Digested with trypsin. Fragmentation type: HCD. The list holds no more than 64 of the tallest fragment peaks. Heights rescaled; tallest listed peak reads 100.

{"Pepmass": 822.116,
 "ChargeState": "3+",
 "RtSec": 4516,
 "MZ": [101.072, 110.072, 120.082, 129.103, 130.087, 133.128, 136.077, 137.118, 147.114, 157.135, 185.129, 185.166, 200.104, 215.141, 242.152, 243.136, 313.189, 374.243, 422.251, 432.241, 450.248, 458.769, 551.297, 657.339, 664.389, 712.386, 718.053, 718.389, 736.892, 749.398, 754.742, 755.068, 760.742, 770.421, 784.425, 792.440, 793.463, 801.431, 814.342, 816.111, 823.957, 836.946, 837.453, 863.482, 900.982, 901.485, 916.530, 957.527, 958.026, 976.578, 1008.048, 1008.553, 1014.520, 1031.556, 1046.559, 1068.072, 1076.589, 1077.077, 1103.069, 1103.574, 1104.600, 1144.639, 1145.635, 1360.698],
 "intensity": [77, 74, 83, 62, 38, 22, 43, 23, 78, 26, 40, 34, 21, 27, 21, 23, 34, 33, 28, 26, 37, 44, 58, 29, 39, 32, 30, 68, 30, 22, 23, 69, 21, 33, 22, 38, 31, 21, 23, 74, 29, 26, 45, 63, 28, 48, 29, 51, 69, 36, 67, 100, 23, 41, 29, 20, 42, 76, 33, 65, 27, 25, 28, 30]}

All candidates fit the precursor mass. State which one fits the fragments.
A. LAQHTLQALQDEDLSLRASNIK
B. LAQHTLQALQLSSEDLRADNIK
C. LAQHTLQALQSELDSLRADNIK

The answer is C, LAQHTLQALQSELDSLRADNIK. Matches among the b and y ions: 19 for A, 19 for B and 22 for C.

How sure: very strong
Fragment matches: {"Imm-Q": 101.072, "Imm-H": 110.072, "y1-H2O": 129.103, "y1-NH3": 130.087, "y1": 147.114, "a2": 157.135, "b2": 185.129, "int. AQ": 200.104, "int. TL": 215.141, "int. LQ": 242.152, "int. EL": 243.136, "b3": 313.189, "y3": 374.243, "a4": 422.251, "b8 2+": 432.241, "b4": 450.248, "y8 2+": 458.769, "b5": 551.297, "b6": 664.389, "y19 3+": 718.053, "y19 3+ iso1": 718.389, "y20 3+": 760.742, "y21 3+": 784.425, "b7": 792.440, "y14 2+": 801.431, "precursor-H2O 3+": 816.111, "y15 2+": 836.946, "y15 2+ iso1": 837.453, "b8": 863.482, "y16 2+": 900.982, "y16 2+ iso1": 901.485, "y8": 916.530, "y17 2+": 957.527, "y17 2+ iso1": 958.026, "b9": 976.578, "y18 2+": 1008.048, "y18 2+ iso1": 1008.553, "y9-NH3": 1014.520, "y9": 1031.556, "y19-NH3 2+": 1068.072, "y19 2+": 1076.589, "b20 2+": 1103.069, "b20 2+ iso1": 1103.574, "y10": 1144.639, "y10 iso1": 1145.635, "y12": 1360.698}